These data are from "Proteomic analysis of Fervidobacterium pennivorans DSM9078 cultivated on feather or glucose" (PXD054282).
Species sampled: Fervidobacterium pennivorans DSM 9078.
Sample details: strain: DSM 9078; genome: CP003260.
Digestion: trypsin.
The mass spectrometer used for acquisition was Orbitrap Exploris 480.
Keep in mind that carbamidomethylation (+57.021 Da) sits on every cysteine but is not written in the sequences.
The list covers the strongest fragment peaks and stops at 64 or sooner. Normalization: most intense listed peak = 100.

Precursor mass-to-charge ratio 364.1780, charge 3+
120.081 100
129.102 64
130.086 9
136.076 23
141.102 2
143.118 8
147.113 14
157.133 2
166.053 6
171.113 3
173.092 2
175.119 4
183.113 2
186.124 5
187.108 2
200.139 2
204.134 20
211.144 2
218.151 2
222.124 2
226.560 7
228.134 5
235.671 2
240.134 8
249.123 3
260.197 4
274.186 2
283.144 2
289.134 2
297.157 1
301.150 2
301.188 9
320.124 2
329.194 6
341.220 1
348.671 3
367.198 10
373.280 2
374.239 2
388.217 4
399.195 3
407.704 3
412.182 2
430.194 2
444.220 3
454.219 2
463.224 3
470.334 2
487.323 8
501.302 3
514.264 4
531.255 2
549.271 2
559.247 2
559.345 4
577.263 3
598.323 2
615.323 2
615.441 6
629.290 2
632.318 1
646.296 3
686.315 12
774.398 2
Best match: FEKGDFYGK
Conf.: very strong
Not ruled out: none found
Modified residues: none; Calculated mass: 1089.5131 Da; Precursor error: -0.9 ppm; Bonds covered: 7 of 8; Taxon: Fervidobacterium pennivorans; Measured neutral mass: 1089.512 Da; Residues whose order the peaks leave open: F1-E2
Fragment matches:
- y(1), 147.113
- y(2), 204.134
- y(3), 367.198
- y(4), 514.264
- y(5), 629.290
- y(6), 686.315
- y(7)^2+, 407.704
- b(5), 577.263
- b(5)^2+, 289.134
- y(1)-H2O, 129.102
- y(1)-NH3, 130.086
- y(2)-H2O, 186.124
- y(2)-NH3, 187.108
- y(7)-NH3^2+, 399.195
- y(8)-H2O^2+, 463.224
- b(4)-H2O, 444.220
- b(5)-H2O, 559.247
- a(2), 249.123
- KGD internal, 301.150
- GDF internal, 320.124
- EKGD internal, 430.194
- imm(F), 120.081
- imm(Y), 136.076